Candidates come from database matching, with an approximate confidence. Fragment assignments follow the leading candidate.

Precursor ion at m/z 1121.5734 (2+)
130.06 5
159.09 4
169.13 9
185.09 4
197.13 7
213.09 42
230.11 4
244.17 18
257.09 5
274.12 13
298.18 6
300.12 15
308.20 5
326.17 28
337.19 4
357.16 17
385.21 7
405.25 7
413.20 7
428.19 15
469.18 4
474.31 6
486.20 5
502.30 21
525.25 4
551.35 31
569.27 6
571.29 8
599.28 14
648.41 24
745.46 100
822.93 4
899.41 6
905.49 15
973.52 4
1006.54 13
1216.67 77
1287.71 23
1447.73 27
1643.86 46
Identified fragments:
244.17	y_2
551.35	y_5
648.41	y_6
745.46	y_7
905.49	y_8
1006.54	y_9
1216.67	y_11
1287.71	y_12
1447.73	y_13
1643.86	y_15
274.12	b_2
486.20	b_4
599.28	b_5
571.29	a_5
169.13	PV-CO internal
185.09	SP internal
197.13	PV internal
213.09	PD internal
300.12	SPD internal
308.20	PPI internal
326.17	PDL internal
357.16	PVC[Carbamidomethyl] internal
405.25	PPPI internal
413.20	SPDL internal
428.19	PVC[Carbamidomethyl]A internal
502.30	PPPPI internal
525.25	PVC[Carbamidomethyl]AP internal
569.27	PITC[Carbamidomethyl]P internal
159.09	immonium W
Best hit: WSPDLPVC[Carbamidomethyl]APITC[Carbamidomethyl]PPPPIPK, probability 0.99
Mods: carbamidomethylation on C8 and carbamidomethylation on C13; Calculated mass: 2241.1326 Da; Bonds covered: 12 of 19; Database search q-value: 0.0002; Observed mass: 2241.132 Da

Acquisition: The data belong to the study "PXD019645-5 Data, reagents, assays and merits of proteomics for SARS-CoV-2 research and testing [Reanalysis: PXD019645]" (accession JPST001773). The proteins were cleaved with trypsin. Run on Orbitrap Fusion Lumos.